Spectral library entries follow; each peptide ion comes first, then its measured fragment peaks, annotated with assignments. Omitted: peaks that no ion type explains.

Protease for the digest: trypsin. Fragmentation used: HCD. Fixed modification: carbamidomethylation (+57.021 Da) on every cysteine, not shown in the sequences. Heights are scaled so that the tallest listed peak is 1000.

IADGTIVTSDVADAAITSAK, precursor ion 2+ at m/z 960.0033
147.113 28 "y1";
157.133 46 "a2";
185.128 74 "b2";
213.159 59 "internal IV";
256.093 147 "internal DGT-H2O";
272.160 57 "a3";
274.103 143 "internal DGT";
300.155 83 "b3";
305.180 114 "y3";
345.140 153 "internal ADGT";
357.177 59 "b4";
371.229 60 "internal GTIV";
387.186 124 "internal DGTI";
406.230 324 "y4";
430.229 116 "a5";
440.213 590 "b5-H2O";
458.222 308 "b5";
519.312 180 "y5";
543.314 73 "a6";
553.298 191 "b6-H2O";
571.308 152 "b6";
590.351 155 "y6";
652.370 51 "b7-H2O";
661.388 275 "y7";
670.376 51 "b7";
776.412 163 "y8";
847.448 250 "y9";
946.517 182 "y10";
1061.543 208 "y11";
1148.578 388 "y12";
1231.618 64 "y13-H2O";
1249.627 1000 "y13";
1330.681 79 "y14-H2O";
1348.696 763 "y14";
1461.783 207 "y15";
1462.780 225 "y15 M+1"
How sure: 99%

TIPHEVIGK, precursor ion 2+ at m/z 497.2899
143.118 50 "internal IG-CO";
147.112 61 "y1";
171.113 20 "internal IG";
186.123 55 "y2-H2O";
187.108 12 "y2-NH3";
187.144 1000 "a2";
201.122 11 "internal EV-CO";
204.134 169 "y2";
207.124 17 "internal PH-CO";
215.139 95 "b2";
229.118 17 "internal EV";
235.119 296 "internal PH";
267.108 31 "internal HE";
317.219 60 "y3";
341.698 266 "y6++";
364.161 148 "internal PHE";
366.175 26 "internal HEV";
381.220 15 "y7-H2O++";
390.223 740 "y7++";
416.287 81 "y4";
463.230 208 "internal PHEV";
527.322 21 "y5-H2O";
545.328 204 "y5";
576.312 164 "internal PHEVI";
633.336 65 "internal PHEVIG";
682.385 181 "y6";
761.426 51 "y7-H2O";
779.435 665 "y7"
How sure: 99%

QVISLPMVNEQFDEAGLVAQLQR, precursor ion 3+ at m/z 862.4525
171.113 91 "internal GL";
175.119 195 "y1";
200.139 215 "a2";
228.134 357 "b2";
229.100 101 "internal PM";
242.150 123 "internal QL";
244.093 103 "internal NE";
263.104 104 "internal FD";
303.178 202 "y2";
341.218 193 "b3";
372.151 96 "internal NEQ";
392.146 125 "internal FDE";
410.241 336 "b4-H2O";
416.262 207 "y3";
428.251 152 "b4";
442.213 98 "internal PMVN";
523.325 313 "b5-H2O";
544.322 379 "y4";
571.254 172 "internal PMVNE";
615.358 1000 "y5";
699.313 132 "internal PMVNEQ";
714.426 744 "y6";
827.508 207 "y7";
868.503 93 "b8";
884.532 951 "y8";
955.569 466 "y9";
1066.608 83 "y10-H2O";
1084.617 285 "y10";
1199.640 395 "y11";
1346.702 300 "y12"
How sure: 98%

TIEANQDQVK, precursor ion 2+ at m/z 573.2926
147.112 56 "y1";
187.143 1000 "a2";
215.138 201 "b2";
243.108 10 "internal NQ";
244.092 27 "internal QD";
246.181 42 "y2";
314.144 13 "internal ANQ";
344.179 40 "b3";
356.228 26 "y3-H2O";
357.208 41 "y3-NH3";
374.237 50 "y3";
486.195 14 "internal NQDQ";
489.265 66 "y4";
600.292 22 "y5-NH3";
617.322 51 "y5";
714.336 13 "y6-NH3";
731.364 102 "y6";
802.399 189 "y7";
913.435 82 "y8-H2O";
931.443 454 "y8"
How sure: 99%

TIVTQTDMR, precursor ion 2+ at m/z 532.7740
158.092 48 "y1-NH3";
175.119 164 "y1";
187.144 1000 "a2";
215.139 438 "b2";
306.159 369 "y2";
522.230 81 "y4";
632.282 44 "y5-H2O";
650.296 159 "y5";
751.339 577 "y6";
832.399 72 "y7-H2O";
850.408 811 "y7"
How sure: 99%